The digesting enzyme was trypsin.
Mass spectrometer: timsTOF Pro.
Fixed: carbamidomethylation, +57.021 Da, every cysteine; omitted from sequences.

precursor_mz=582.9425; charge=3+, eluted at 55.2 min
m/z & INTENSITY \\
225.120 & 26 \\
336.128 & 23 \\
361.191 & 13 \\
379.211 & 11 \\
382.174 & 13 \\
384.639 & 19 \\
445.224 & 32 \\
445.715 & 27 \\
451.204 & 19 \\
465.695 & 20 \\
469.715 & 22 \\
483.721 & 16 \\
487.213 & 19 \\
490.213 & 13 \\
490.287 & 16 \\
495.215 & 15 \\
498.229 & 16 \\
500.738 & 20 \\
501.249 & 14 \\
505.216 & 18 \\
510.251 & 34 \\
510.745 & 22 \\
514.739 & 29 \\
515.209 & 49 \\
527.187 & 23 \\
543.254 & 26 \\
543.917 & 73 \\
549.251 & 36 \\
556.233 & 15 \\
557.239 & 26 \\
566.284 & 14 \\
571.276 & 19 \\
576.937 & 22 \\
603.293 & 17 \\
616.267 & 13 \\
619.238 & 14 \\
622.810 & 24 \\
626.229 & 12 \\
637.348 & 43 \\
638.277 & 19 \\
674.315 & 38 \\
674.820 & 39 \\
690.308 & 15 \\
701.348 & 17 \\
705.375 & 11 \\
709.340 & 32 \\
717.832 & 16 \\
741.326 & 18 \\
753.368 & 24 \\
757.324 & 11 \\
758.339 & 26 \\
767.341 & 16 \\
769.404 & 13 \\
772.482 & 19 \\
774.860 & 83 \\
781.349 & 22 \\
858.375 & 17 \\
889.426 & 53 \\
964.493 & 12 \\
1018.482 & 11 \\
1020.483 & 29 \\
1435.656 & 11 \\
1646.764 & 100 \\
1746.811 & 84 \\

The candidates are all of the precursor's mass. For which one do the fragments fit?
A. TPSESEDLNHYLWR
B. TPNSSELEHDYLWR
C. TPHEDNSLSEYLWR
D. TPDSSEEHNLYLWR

B, sequence TPNSSELEHDYLWR. Series b and y, matched ions: 3 for A, 13 for B, 3 for C and 3 for D.

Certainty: 99%
Fragment matches: [(361.19, "y2"), (382.17, "b4-H2O"), (445.22, "y6++"), (487.21, "b5"), (498.23, "b9++"), (500.74, "y7-H2O++"), (515.21, "PNSSE internal"), (566.28, "y8++"), (576.94, "precursor-H2O+++"), (616.27, "b6"), (637.35, "y4"), (674.32, "y10++"), (674.82, "y10++ isotope"), (717.83, "y11++"), (774.86, "y12++"), (858.38, "b8"), (889.43, "y6"), (1018.48, "y7"), (1746.81, "precursor")]